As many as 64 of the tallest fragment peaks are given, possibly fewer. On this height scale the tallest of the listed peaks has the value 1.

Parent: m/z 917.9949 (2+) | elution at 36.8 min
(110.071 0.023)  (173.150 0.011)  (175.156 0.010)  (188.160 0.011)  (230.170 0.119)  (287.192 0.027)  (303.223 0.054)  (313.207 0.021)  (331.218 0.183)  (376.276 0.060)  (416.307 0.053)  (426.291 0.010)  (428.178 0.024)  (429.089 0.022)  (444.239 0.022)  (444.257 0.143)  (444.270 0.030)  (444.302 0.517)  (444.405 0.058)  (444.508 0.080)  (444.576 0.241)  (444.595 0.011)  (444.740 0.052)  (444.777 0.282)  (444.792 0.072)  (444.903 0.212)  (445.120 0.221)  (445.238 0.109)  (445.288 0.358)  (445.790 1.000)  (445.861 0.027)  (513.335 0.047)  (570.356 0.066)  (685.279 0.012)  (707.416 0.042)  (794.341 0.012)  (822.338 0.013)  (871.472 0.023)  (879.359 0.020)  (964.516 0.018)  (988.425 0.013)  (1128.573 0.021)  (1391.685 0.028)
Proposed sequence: (tmt)-TIPSQDQEHGHK(tmt) - 99%
Mods: a TMT 6/10/11-plex tag on the N-terminus and a TMT 6/10/11-plex tag on K12 | Chemical formula: C73[13C]8H129N21[15N]2O25 | Calculated mass: 1833.9739 Da | Mass error: +0.7 ppm | Share of listed intensity explained: 30% | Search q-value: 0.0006
Fragment matches:
444.302: b2+
331.218: b1+
230.170: intact tag
570.356: y3+
376.276: y1+
303.223: a1+
416.307: a2+
513.335: y2+
707.416: y4+
1391.685: y10+
428.178: internal PSQD
110.071: Imm-H
871.472: b6+
1128.573: b8+
964.516: y6+
685.279: internal PSQDQE
426.291: b2-H2O+

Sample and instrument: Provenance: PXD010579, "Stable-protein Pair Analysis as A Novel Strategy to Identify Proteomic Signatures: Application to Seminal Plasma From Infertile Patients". Material from Homo sapiens was analysed. The sample: material: seminal plasma. Proteolysis was carried out with trypsin. MS2 spectra: HCD, acquired on LTQ Orbitrap Velos.